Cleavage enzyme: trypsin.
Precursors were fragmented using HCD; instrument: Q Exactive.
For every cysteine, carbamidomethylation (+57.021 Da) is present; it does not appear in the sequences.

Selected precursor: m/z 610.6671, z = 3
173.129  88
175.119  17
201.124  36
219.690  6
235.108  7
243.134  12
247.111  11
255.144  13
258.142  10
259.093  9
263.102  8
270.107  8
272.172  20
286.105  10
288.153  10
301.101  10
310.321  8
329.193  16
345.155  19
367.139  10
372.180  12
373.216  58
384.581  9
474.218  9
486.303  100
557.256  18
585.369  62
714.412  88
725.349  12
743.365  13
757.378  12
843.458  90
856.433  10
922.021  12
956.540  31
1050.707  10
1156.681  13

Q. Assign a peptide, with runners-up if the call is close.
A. TVSSEAVSLLEEVITPR
Estimated probability: 99%

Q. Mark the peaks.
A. 486.303 (y4); 843.458 (y7); 714.412 (y6); 173.129 (a2); 585.369 (y5); 373.216 (y3); 201.124 (b2); 956.540 (y8); 272.172 (y2); 557.256 (b6-H2O); 175.119 (y1); 255.144 (y2-NH3); 743.365 (b8-H2O); 243.134 (LE internal); 856.433 (b9-H2O); 288.153 (b3); 259.093 (EE internal)

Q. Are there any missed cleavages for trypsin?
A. Zero.

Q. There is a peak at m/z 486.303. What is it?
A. The signal at m/z 486.303 corresponds to y4, namely the last 4 residues (ITPR), charge 1+.

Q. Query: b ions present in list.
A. b2 and b3.